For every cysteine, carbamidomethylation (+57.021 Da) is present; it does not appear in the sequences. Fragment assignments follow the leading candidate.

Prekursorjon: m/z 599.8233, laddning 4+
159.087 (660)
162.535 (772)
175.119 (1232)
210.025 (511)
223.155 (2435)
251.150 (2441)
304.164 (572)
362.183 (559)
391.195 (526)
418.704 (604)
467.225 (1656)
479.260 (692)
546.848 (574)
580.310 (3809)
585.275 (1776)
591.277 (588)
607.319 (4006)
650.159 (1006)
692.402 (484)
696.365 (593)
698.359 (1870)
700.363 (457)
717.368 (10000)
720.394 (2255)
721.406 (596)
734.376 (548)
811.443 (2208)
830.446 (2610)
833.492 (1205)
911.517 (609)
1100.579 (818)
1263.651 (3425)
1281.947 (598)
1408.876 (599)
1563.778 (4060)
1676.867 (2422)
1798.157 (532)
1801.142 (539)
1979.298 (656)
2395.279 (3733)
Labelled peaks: 175.119: y1 | 304.164: y2 | 467.225: y3 | 580.310: y4 | 717.368: y5 | 830.446: y6 | 1100.579: y9 | 1263.651: y10 | 696.365: y11++ | 1563.778: y13 | 1676.867: y14 | 251.150: b2 | 479.260: b4 | 607.319: b5 | 720.394: b6 | 833.492: b7 | 734.376: b13++ | 911.517: y7-H2O | 362.183: b3-H2O | 223.155: a2
Candidate: HIEVQILGDKYGNVIHLYER
ID confidence: 99%
Other possibilities: nothing close
Intensity explained: 70%
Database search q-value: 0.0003
Order not fixed by the main ion series: H1-I2, E3-V4, G8-D9, G12-N13

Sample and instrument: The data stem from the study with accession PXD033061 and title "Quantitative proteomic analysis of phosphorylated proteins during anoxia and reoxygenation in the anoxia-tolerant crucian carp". Sample source (organism): Carassius carassius. Conditions of this sample: material: brain; extract: phosphopeptides (TiO2 enrichment). The protease here was trypsin. Mass spectrometer: Q Exactive.